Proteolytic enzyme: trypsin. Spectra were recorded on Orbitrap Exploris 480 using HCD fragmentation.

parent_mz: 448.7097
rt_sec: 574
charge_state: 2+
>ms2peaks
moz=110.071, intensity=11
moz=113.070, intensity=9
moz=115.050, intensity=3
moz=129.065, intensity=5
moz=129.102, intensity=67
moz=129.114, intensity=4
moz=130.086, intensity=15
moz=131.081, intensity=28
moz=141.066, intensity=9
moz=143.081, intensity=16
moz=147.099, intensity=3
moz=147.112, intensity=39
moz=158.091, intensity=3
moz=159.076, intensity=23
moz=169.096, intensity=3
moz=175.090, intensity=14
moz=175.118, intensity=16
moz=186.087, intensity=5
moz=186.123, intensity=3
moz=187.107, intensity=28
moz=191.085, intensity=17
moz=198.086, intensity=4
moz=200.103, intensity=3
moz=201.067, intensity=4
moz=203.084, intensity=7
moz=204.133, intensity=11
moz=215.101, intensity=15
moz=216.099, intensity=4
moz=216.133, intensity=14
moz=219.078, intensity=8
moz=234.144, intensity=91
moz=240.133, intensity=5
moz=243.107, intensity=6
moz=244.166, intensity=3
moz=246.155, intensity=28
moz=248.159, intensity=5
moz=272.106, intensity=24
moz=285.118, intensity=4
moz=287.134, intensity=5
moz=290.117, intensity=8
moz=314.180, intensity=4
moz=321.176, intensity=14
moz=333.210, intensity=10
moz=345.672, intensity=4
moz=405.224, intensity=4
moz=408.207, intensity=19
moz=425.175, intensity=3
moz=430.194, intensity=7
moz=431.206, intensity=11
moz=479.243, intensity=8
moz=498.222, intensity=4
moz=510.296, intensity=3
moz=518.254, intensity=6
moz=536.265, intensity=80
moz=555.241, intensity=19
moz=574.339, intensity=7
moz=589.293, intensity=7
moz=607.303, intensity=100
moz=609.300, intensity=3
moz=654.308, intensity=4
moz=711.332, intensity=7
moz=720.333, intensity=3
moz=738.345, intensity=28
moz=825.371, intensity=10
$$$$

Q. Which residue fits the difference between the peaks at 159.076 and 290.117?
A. Between the peaks lies a gap of 131.041, matching methionine (M), for which the residue mass is 131.040.

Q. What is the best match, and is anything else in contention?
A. ASMAGASSSK [99%]

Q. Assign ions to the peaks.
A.
int(AG): 129.065
y1-H2O: 129.102
y1-NH3: 130.086
a2: 131.081
b2-H2O: 141.066
y1: 147.112
b2: 159.076
int(MA-CO): 175.090
int(SM-CO): 191.085
int(GAS-H2O): 198.086
int(AGA): 200.103
int(SM-H2O): 201.067
int(MA): 203.084
int(GAS): 216.099
y2-H2O: 216.133
int(SM): 219.078
y2: 234.144
b3-H2O: 272.106
int(AGAS): 287.134
b3: 290.117
y3: 321.176
y4: 408.207
y5: 479.243
y6-H2O: 518.254
y6: 536.265
y7-H2O: 589.293
y7: 607.303
y8-H2O: 720.333
y8: 738.345
y9: 825.371